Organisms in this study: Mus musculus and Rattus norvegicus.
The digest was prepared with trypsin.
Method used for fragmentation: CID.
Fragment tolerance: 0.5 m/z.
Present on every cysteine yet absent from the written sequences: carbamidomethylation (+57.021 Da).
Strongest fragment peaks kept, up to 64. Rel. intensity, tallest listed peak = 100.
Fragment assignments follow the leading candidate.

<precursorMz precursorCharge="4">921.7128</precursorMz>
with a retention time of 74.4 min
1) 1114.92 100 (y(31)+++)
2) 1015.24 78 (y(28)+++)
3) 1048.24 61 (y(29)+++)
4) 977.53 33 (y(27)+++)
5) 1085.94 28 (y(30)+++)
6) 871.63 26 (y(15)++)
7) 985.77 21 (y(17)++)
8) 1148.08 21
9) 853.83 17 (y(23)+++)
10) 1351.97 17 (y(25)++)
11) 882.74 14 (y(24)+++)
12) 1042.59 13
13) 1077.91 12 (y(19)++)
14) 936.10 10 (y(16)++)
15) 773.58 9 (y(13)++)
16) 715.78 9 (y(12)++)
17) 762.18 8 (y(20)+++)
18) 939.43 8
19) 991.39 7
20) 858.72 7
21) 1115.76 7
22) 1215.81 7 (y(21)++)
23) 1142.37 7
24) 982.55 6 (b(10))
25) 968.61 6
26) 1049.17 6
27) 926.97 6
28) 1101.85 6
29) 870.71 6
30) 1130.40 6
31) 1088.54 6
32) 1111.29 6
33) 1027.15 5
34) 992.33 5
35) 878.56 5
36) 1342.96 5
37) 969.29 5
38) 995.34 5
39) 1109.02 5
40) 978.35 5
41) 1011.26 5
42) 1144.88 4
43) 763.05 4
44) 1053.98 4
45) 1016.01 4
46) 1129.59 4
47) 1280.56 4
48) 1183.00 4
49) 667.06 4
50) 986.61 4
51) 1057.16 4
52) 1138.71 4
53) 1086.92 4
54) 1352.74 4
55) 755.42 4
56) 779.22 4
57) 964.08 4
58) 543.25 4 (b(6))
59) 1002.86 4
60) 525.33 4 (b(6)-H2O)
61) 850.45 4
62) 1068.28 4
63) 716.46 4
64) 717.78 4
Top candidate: DGAVSLVINLGSGAFEAIVEPVN(deam)GKFNDNAWHDVK - 85%; or DGAVSLVINLGSGAFEAIVEPVNGKFN(deam)DNAWHDVK - 10%
Molecular formula: C165H251N43O53; Theoretical neutral mass: 3682.8267 Da; Precursor error: -1.3 ppm; Intensity explained: 66%; Backbone bonds with an ion: 16 of 34; Measured neutral mass: 3682.822 Da